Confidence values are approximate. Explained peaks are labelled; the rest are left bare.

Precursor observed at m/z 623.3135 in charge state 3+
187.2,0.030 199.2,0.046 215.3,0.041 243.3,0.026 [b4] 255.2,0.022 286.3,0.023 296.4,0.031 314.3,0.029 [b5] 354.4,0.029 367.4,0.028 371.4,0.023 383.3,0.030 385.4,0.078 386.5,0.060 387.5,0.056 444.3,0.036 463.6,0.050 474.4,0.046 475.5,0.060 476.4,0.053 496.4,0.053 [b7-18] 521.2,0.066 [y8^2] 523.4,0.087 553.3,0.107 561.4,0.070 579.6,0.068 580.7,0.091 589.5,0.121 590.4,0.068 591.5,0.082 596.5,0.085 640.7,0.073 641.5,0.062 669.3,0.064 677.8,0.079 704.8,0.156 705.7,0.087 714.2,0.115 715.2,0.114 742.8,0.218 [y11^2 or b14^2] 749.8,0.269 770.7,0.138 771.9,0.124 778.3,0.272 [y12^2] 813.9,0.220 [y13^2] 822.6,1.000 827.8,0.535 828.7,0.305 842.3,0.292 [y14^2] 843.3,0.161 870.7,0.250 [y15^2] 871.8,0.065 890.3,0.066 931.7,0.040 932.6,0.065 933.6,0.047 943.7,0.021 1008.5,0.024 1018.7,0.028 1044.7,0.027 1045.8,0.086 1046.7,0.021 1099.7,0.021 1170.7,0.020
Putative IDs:
#1 AGGGAAEQE[+57.0215]ELHYIPIR, 0.25
#2 AGGGAAEQEELH[+57.0215]YIPIR, 0.15
#3 AGGGAAEQEE[+57.0215]LHYIPIR, 0.10
#4 QQQQQQQQQQQQRR, 0.10
Observed mass: 1866.919 Da

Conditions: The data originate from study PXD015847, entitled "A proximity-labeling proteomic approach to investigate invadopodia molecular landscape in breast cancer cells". The origin of the sample is Homo sapiens. Conditions of this sample: strain: MDA-MB-231; material: cells; extract: avidin pulldown of biotinylated proteins. Cleavage enzyme: trypsin. The mass spectrometer was LTQ Orbitrap Velos. Fragment tolerance: 0.5 m/z.